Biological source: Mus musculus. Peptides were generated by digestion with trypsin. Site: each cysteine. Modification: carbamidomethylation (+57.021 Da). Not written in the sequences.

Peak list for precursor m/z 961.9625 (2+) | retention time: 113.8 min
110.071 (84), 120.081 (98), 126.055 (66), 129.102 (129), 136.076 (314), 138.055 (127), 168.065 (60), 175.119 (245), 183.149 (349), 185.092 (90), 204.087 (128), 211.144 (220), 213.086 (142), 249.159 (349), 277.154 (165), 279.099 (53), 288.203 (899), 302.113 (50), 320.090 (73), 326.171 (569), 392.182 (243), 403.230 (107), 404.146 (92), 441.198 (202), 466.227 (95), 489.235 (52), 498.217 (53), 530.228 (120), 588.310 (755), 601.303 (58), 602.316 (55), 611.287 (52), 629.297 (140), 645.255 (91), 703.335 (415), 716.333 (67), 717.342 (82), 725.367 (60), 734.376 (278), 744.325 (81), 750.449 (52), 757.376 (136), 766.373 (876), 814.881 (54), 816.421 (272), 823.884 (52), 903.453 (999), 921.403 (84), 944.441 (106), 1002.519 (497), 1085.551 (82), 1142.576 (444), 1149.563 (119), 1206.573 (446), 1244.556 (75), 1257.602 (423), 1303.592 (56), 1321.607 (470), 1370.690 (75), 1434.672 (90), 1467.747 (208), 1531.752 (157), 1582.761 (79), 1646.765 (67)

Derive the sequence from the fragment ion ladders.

Precursor neutral mass is 1921.910 Da (m/z 961.9625, charge state 2+).

y ladder (C-terminus first), start = water + proton (19.018):
y1 175.119: +156.101 = R
y2 288.203: +113.084 = L/I
y3 403.230: +115.027 = D
y5 588.310: +185.080 = a gap, perhaps A + N, or G + Q
y6 703.335: +115.025 = D
y7 816.421: +113.086 = L/I
y8 903.453: +87.032 = S
y9 1002.519: +99.066 = V
y10 1149.563: +147.044 = M(+15.99)
y11 1206.573: +57.010 = G
y12 1321.607: +115.034 = D
y13 1434.672: +113.065 = L/I
y15 1646.765: +212.093 = a gap, perhaps D + P
Taking the last y ion from MH+ leaves 276.15 = a gap, perhaps L/I + Y

b series, reading in from the N-terminus, initial value a proton (1.007):
b2 277.154: +276.147 = a gap, perhaps L/I + Y
b3 392.182: +115.028 = D
b4 489.235: +97.053 = P
b5 602.316: +113.081 = L/I
b6 717.342: +115.026 = D
b8 921.403: +204.061 = a gap, perhaps G + M(+15.99)

So far the sequence reads [276.147 Da]DPLDGM(ox)VSLD[185.080 Da]DLR, with masses in place of the unread parts. Each L may be isoleucine.

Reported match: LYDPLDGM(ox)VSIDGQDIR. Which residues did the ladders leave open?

Gap 276.147 -> LY (276.147)
Gap 185.080 -> GQ (185.080)
Calculated mass 1921.909 Da; observed 1921.910 Da.

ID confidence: secure
Peak assignments:
imm. Y 136.076
y_1 175.119
internal PL-CO 183.149
internal DP-CO 185.092
internal PL 211.144
internal DP 213.086
a_2 249.159
b_2 277.154
internal YD 279.099
y_2 288.203
internal DGM(ox) 320.090
internal DPL 326.171
b_3 392.182
y_3 403.230
internal DPLD 441.198
b_4 489.235
internal PLDGM(ox) 530.228
y_5 588.310
b_5 602.316
internal PLDGM(ox)V 629.297
y_6 703.335
b_6 717.342
y_14-CH4SO²⁺ 734.376
y_14-H2O²⁺ 757.376
y_14²⁺ 766.373
y_15-H2O²⁺ 814.881
y_7 816.421
y_15²⁺ 823.884
y_8 903.453
b_8 921.403
y_9 1002.519
y_10-CH4SO 1085.551
y_11-CH4SO 1142.576
y_10 1149.563
y_11 1206.573
y_12-CH4SO 1257.602
y_12-H2O 1303.592
y_12 1321.607
y_13-CH4SO 1370.690
y_13 1434.672
y_14-CH4SO 1467.747
y_14 1531.752
y_15-CH4SO 1582.761
y_15 1646.765